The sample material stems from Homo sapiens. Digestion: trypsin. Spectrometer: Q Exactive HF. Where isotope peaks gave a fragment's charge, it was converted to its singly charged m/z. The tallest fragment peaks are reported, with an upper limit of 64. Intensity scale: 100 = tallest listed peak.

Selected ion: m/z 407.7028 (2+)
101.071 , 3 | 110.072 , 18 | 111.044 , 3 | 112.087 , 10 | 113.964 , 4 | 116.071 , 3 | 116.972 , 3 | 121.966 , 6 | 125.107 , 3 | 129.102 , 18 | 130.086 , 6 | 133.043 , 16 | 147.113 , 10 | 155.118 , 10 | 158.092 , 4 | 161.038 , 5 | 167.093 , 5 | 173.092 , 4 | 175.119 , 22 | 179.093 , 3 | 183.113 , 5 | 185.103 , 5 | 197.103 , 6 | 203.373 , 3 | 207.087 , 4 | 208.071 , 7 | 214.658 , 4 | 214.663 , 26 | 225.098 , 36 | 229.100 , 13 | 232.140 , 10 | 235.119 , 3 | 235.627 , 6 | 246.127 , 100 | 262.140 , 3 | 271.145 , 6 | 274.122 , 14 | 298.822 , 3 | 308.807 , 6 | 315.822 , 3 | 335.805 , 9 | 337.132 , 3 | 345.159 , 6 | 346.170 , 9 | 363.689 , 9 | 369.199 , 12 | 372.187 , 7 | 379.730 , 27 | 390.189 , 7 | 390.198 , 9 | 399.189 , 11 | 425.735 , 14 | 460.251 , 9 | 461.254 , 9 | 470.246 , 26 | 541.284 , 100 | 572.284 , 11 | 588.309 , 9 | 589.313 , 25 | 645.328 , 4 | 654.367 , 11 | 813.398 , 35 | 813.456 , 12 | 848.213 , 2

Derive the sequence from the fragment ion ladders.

Neutral mass 813.391 Da (precursor m/z 407.7028, 2+).

Reading the y ions from the C-terminus, with water plus a proton (19.018) as the start:
y1 175.119: +156.101 = R
y2 232.140: +57.021 = G
y3 369.199: +137.059 = H
y4 470.246: +101.047 = T
y5 541.284: +71.038 = A
y6 654.367: +113.083 = L/I
From the last y ion to the intact peptide (MH+): 160.03 = C(+57.02)

For the b series, read from the N-terminus and start from a proton (1.007):
b2 274.122: +273.115 = a mass that would fit C(+57.02) + L/I, or S + W
b3 345.159: +71.037 = A

C(+57.02)LATHGR, calculated mass 813.392 Da, is the peptide that was matched. Telling L from I takes more than these masses.

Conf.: 99%
Ion assignments: 175.119 y1, 232.140 y2, 369.199 y3, 470.246 y4, 235.627 y4++, 541.284 y5, 271.145 y5++, 654.367 y6, 274.122 b2, 345.159 b3, 158.092 y1-NH3, 262.140 y5-H2O++, 133.043 a1, 246.127 a2, 399.189 parent-NH3++, 173.092 internal AT, 110.072 immonium H, 112.087 immonium R-NH3